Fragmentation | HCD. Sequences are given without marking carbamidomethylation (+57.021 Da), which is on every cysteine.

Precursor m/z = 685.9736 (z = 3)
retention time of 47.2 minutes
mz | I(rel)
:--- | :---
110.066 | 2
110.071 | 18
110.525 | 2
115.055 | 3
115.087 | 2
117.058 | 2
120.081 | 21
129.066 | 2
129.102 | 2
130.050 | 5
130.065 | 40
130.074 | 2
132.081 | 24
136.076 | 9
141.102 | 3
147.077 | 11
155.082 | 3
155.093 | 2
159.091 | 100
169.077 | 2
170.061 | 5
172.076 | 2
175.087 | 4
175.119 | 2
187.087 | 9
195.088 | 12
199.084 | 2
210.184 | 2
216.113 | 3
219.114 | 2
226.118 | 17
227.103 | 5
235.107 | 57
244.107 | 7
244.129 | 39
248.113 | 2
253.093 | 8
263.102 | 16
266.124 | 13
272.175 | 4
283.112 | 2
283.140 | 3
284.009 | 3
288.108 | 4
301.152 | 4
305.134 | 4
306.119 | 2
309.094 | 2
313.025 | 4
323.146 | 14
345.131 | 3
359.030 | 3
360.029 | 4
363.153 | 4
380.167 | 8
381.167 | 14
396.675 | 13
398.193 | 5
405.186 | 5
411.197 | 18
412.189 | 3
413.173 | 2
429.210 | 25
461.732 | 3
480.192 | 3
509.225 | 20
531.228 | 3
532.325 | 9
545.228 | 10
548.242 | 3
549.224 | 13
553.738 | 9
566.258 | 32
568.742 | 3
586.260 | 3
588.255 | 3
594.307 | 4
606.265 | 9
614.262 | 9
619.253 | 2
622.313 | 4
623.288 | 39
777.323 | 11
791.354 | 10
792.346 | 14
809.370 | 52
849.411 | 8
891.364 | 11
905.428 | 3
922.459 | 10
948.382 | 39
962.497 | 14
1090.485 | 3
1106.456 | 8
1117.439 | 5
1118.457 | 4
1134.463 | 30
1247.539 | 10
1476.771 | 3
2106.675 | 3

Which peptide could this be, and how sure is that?
DFVDHYNGWIWGHQGPQ 0.99

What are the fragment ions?
y1 147.077, y2 244.129, y3 301.152, y4 429.210, y5 566.258, y6 623.288, y7 809.370, y7(2+) 405.186, y8 922.459, y8(2+) 461.732, b2 263.102, b5 614.262, b6 777.323, b7 891.364, b8 948.382, b9 1134.463, b10 1247.539, y1-18 129.066, y1-17 130.050, y2-18 226.118, y2-17 227.103, y3-18 283.140, y4-18 411.197, y4-17 412.189, y6-17 606.265, y7-17 792.346, y7-17(2+) 396.675, y8-17 905.428, b9-17 1117.439, a2 235.107, a5 586.260, GP internal 155.082, GH internal 195.088, GW-28 internal 216.113, GW internal 244.107, DH internal 253.093, HQ internal 266.124, GHQ internal 323.146, GHQG internal 380.167, WGH internal 381.167, WGHQ internal 509.225, immonium H 110.071, immonium F 120.081, immonium Y 136.076, immonium W 159.091

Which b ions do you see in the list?
b2, b5, b6, b7, b8, b9 and b10.

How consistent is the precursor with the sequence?
A theoretical m/z of 685.9747 puts the error at -1.6 ppm.

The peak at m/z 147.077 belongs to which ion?
m/z 147.077 is labelled y1, which refers to the last residue (Q), charge 1+.